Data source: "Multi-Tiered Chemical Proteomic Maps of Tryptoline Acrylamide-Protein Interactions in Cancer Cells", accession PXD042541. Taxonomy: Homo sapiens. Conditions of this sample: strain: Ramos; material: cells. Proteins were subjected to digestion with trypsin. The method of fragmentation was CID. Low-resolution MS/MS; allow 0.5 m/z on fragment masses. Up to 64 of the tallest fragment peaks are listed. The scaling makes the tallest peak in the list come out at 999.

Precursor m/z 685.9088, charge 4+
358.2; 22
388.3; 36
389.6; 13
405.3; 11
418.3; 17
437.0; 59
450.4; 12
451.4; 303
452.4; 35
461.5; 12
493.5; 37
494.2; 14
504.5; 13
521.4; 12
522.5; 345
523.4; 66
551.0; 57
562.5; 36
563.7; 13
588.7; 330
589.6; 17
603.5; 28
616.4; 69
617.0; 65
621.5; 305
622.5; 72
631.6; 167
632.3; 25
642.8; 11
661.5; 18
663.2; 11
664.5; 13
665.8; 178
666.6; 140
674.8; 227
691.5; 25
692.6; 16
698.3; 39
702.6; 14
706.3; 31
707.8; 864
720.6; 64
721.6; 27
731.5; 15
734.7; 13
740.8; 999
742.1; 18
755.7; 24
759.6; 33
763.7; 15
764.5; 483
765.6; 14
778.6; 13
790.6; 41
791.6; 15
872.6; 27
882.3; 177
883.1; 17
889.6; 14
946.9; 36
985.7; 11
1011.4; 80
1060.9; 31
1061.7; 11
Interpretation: [+304.2071]-IPDEIIDMVK[+304.2071]EEVVAK[+304.2071]
P(correct): 0.99
Formula: C105[13C]21H213N21[15N]6O36S
Calculated mass: 2739.5914 Da
Error: +5.4 ppm
Share of listed intensity explained: 31%
Backbone bonds with an ion: 9 of 15
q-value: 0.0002
Source protein: U6 snRNA-associated Sm-like protein LSm4 (LSM4, Q9Y4Z0)
Taxon: Homo sapiens
Stretches of unproven order: I1-E4, I6-M8
Annotation: 522.5 y2, 621.5 y3, 451.4 y1, 665.8 b9++, 882.3 b10++, 1011.4 b12++, 622.5 y3 M+1, 616.4 b8++, 523.4 y2 M+1, 720.6 y4, 452.4 y1 M+1, 759.6 b4, 1060.9 b13++, 603.5 y3-H2O, 872.6 b5, 721.6 y4 M+1, 755.7 y8++